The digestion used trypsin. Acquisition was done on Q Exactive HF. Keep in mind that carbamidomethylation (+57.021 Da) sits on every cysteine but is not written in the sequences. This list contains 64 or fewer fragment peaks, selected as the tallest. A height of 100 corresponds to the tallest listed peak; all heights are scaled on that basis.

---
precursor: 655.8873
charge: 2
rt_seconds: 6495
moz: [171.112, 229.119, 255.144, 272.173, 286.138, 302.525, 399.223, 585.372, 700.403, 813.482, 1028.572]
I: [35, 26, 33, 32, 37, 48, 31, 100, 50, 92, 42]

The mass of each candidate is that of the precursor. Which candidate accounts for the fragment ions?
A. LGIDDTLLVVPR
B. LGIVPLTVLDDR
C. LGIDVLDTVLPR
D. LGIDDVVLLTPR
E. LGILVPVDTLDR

C fits best.

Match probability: 98%
Interpreted peaks: 585.372 y5, 813.482 y7, 700.403 y6, 286.138 internal-GID, 171.112 b2, 255.144 y2-NH3, 272.173 y2, 399.223 b4, 229.119 internal-ID